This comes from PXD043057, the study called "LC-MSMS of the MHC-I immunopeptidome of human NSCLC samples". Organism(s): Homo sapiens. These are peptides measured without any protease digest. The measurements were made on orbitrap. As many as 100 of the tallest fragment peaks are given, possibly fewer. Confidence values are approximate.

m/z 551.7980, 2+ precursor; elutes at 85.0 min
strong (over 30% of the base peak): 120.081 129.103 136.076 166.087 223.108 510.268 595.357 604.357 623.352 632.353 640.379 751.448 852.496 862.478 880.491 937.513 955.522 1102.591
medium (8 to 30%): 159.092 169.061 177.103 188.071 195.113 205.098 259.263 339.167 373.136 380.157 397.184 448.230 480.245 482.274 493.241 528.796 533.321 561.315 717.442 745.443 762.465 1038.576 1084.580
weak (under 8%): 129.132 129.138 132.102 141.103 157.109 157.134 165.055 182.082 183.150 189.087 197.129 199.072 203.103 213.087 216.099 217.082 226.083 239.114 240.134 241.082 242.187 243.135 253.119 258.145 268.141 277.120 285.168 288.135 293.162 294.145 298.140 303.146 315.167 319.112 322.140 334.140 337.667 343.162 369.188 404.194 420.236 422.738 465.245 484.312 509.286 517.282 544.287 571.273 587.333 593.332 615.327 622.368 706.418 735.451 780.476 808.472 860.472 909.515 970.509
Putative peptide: [-17.0265]-QERLLKEGF
Conf.: very high, 99%
PTMs: cyclisation to pyroglutamate on the N-terminus
Elemental formula: C50H79N13O15
Theoretical neutral mass: 1101.5819 Da
Mass error: -0.4 ppm
Explained intensity: 54%
Bond coverage: 7 of 8
Protein's organism: Homo sapiens
Stretches of unproven order: Q1-E2
Ion assignments: 120.081 F immonium, 166.087 y1, 205.098 y2-H2O, 213.087 a2, 223.108 y2, 240.134 internal KE-H2O, 241.082 b2, 242.187 internal LK, 258.145 internal KE, 315.167 internal KEG, 334.140 y3-H2O, 369.188 a3, 380.157 b3-NH3, 397.184 b3, 480.245 y4, 482.274 a4, 484.312 internal LLKE, 493.241 b4-NH3, 510.268 b4, 593.332 y5, 595.357 a5, 623.352 b5, 706.418 y6, 751.448 b6, 852.496 a7, 862.478 b7-H2O, 880.491 b7, 909.515 a8, 937.513 b8, 1102.591 p